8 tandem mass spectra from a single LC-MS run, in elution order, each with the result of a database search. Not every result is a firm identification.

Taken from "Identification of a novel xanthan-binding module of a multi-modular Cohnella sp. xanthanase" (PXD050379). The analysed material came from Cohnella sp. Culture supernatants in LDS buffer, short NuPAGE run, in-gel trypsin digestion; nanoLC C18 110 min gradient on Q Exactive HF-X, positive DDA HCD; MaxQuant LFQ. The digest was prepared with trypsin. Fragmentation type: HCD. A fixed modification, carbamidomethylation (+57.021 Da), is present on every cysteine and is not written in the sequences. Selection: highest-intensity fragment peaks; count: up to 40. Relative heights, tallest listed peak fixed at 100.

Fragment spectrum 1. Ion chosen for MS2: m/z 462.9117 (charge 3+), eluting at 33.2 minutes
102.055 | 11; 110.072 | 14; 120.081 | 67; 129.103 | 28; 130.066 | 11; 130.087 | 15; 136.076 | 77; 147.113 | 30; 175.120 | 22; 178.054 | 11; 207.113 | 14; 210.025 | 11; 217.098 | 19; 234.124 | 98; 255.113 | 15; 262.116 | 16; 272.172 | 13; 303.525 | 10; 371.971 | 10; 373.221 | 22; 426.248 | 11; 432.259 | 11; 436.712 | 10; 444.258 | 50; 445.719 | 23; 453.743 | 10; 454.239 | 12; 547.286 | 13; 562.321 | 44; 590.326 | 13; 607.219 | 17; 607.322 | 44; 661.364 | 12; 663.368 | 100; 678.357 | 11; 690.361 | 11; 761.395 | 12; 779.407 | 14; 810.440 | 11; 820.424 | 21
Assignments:
mz,ion
175.120,y_1
272.172,y_2
373.221,y_3
444.258,y_4
678.357,y_6
607.322,b_6
779.407,b_8
426.248,y_4-18
690.361,b_7-18
761.395,b_8-18
102.055,imm(E)
110.072,imm(H)
136.076,imm(Y)
Hits:
#1 LAHEGVTAYATPR with an M+1 precursor (confidence 0.99)
Modifications: none | Bonds covered: 7 of 12 | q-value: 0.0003 | Neutral mass: 1385.713 Da (M+1 peak)

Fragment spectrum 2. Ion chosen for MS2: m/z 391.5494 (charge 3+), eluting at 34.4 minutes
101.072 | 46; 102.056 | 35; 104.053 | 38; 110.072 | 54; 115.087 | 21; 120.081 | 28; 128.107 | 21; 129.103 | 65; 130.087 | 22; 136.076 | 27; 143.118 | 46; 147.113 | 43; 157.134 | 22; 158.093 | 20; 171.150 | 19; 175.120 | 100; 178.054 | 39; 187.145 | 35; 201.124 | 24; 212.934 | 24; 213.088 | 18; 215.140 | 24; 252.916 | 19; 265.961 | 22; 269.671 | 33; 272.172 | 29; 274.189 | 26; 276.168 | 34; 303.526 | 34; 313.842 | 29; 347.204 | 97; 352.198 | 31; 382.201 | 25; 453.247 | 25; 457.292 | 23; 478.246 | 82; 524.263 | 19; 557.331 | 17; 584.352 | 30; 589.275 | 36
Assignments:
mz,ion
175.120,y_1
276.168,y_2
347.204,y_3
478.246,y_4
215.140,b_2
352.198,b_3
453.247,b_4
158.093,y_1-17
589.275,y_5-17
187.145,a_2
101.072,imm(Q)
104.053,imm(M)
110.072,imm(H)
Hits:
#1 TIHTLQMATR with an M+1 precursor (confidence 0.99)
Modifications: none | Bonds covered: 7 of 9 | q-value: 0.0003 | Neutral mass: 1171.626 Da (M+1 peak)

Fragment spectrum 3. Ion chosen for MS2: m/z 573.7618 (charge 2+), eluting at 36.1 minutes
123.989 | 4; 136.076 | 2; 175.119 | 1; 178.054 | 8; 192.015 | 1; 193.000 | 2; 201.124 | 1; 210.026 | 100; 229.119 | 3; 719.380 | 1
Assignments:
mz,ion
175.119,y_1
136.076,imm(Y)
Hits:
#1 AGYDAM(ox)QAFR with an M+1 precursor (confidence 0.35)
#2 anything else (confidence 0.65)
Neutral mass: 1145.509 Da (M+1 peak)

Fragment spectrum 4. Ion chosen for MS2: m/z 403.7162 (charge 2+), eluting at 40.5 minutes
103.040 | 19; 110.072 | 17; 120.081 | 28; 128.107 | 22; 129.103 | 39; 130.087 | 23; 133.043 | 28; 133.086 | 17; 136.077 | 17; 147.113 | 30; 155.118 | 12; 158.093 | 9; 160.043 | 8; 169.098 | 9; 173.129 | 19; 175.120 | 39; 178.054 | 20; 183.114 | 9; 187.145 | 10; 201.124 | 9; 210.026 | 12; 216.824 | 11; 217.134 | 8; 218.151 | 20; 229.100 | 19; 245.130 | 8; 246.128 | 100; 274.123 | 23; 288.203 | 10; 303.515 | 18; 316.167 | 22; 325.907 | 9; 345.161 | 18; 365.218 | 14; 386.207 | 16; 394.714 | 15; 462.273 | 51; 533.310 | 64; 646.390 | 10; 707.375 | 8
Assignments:
mz,ion
147.113,y_1
218.151,y_2
365.218,y_3
462.273,y_4
533.310,y_5
646.390,y_6
274.123,b_2
345.161,b_3
129.103,y_1-18
130.087,y_1-17
201.124,y_2-17
133.043,a_1
246.128,a_2
394.714,p-18^2
169.098,internal AP
217.134,internal PF-28
245.130,internal PF
316.167,internal APF
120.081,imm(F)
Hits:
#1 CLAPFAK (confidence 0.99)
Modifications: only the fixed ones | Bonds covered: 6 of 6 | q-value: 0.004 | Neutral mass: 805.418 Da

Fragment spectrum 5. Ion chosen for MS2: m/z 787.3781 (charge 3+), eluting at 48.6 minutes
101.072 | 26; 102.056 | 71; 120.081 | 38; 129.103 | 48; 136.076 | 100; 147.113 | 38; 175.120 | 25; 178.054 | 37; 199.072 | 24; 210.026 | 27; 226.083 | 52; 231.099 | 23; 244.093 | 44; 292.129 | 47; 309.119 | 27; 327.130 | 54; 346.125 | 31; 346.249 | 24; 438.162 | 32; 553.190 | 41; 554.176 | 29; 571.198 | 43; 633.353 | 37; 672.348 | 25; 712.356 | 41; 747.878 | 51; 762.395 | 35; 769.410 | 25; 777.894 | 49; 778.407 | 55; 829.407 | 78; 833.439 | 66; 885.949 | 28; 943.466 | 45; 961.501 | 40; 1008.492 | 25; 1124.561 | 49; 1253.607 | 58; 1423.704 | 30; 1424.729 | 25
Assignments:
mz,ion
147.113,y_1
346.249,y_3
633.353,y_6
762.395,y_7
833.439,y_8
961.501,y_9
1124.561,y_10
1253.607,y_11
1423.704,y_13
712.356,y_13^2
747.878,y_14^2
829.407,y_15^2
885.949,y_16^2
943.466,y_17^2
244.093,b_2
129.103,y_1-18
226.083,b_2-18
327.130,b_3-18
571.198,b_5-18
102.056,a_1
231.099,internal TE
292.129,internal YQ
346.125,internal TED
101.072,imm(Q)
136.076,imm(Y)
Hits:
#1 ENTEDIYAGIEYQAETADAKK with an M+1 precursor (confidence 0.99)
Modifications: none | Bonds covered: 14 of 20 | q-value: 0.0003 | Neutral mass: 2359.112 Da (M+1 peak)

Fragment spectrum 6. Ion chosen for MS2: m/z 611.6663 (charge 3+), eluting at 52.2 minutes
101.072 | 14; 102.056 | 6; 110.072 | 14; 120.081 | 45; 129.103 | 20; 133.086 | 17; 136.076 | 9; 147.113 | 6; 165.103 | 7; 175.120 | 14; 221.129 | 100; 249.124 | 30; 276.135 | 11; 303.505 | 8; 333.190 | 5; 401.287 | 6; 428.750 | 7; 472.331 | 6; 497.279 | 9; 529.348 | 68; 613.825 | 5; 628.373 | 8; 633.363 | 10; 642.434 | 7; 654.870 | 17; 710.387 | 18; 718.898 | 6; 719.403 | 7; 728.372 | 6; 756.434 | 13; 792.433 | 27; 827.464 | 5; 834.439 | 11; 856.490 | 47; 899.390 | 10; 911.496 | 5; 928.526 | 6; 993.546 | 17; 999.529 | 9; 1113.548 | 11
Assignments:
mz,ion
175.120,y_1
333.190,y_3
856.490,y_8
428.750,y_8^2
993.546,y_9
497.279,y_9^2
654.870,y_12^2
718.898,y_13^2
792.433,y_14^2
249.124,b_2
710.387,y_13-17^2
221.129,a_2
276.135,internal FQ
101.072,imm(Q)
102.056,imm(E)
110.072,imm(H)
120.081,imm(F)
719.403,y_13^2 iso1
Hits:
#1 TFFQTTIHPALIESAR with an M+1 precursor (confidence 0.90)
Modifications: none | Bonds covered: 7 of 15 | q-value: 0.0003 | Neutral mass: 1831.977 Da (M+1 peak)

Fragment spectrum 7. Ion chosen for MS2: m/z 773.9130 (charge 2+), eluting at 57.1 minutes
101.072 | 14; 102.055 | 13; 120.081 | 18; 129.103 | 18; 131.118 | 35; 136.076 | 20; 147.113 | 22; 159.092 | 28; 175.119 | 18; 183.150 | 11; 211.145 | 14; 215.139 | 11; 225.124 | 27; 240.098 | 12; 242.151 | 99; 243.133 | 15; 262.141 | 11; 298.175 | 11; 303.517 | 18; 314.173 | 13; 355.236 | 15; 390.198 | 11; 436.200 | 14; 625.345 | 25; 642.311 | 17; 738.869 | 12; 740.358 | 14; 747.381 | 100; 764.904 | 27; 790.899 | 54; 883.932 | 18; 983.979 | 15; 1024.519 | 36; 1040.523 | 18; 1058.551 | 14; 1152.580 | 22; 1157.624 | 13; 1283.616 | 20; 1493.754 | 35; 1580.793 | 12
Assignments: nothing assigned
Hits: not identified
Neutral mass: 1545.811 Da

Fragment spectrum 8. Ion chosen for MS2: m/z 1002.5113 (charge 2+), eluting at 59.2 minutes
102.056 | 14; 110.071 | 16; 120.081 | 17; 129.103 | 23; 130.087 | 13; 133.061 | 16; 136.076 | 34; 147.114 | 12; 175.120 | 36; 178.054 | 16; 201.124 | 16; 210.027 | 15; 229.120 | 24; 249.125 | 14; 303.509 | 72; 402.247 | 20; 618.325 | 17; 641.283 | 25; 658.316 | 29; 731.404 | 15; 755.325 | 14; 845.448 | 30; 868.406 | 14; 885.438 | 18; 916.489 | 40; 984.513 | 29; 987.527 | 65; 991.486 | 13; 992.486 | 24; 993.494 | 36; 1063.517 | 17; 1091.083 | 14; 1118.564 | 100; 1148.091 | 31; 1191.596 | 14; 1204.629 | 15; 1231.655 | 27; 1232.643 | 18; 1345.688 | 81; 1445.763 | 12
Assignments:
mz,ion
175.120,y_1
402.247,y_3
618.325,y_5
731.404,y_6
845.448,y_7
916.489,y_8
987.527,y_9
1118.564,y_10
1231.655,y_11
1345.688,y_12
229.120,b_2
658.316,b_6
885.438,b_8
641.283,b_6-17
755.325,b_7-17
868.406,b_8-17
201.124,a_2
993.494,p-17^2
Hits:
#1 DLTDNVNIMAANLTDQVR with an M+1 precursor (confidence 0.90)
Modifications: none | Bonds covered: 11 of 17 | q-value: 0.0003 | Neutral mass: 2003.008 Da (M+1 peak)